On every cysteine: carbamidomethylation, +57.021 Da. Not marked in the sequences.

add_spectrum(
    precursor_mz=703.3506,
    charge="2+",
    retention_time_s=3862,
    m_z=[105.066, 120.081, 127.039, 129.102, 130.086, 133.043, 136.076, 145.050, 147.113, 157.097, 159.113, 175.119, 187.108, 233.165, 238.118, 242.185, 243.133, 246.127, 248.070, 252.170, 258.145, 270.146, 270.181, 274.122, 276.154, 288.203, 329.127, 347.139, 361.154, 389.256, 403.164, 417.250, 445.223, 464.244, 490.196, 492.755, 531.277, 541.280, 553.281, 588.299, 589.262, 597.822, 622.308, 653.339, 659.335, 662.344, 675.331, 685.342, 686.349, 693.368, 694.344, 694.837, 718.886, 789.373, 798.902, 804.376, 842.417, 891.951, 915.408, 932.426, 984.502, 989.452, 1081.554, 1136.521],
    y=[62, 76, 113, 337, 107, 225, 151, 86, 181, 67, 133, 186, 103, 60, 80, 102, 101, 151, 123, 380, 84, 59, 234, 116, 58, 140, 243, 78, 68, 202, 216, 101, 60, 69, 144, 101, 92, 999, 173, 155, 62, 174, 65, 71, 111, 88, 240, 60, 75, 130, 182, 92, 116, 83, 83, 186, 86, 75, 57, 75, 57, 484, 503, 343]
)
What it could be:
- K(+27.99)LFGQESGPSAEK, tentative, 50%
- (+27.99)-KLFGQESGPSAEK, tentative, 40%
Organism: Mus musculus
Marked peaks, taking the likeliest candidate: 989.45: y_10, 252.17: b_2-H2O, 1136.52: y_11, 129.10: a_1, 675.33: y_7, 270.18: b_2, 389.26: a_3, 804.38: y_8, 694.34: parent-H2O++, 147.11: y_1, 588.30: y_6, 130.09: y_1-NH3, 242.19: a_2, 417.25: b_3, 531.28: y_5, 694.84: parent-NH3++, 258.15: y_2-H2O, 120.08: imm. F, 932.43: y_9, 276.15: y_2, 915.41: y_9-NH3

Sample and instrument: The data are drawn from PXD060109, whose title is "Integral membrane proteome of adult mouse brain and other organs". Species: Mus musculus. Experimental condition: genotype: wild type; material: skeletal muscle; extract: integral membrane fraction (carbonate-extracted); time: adult. Enzyme used for proteolysis: trypsin.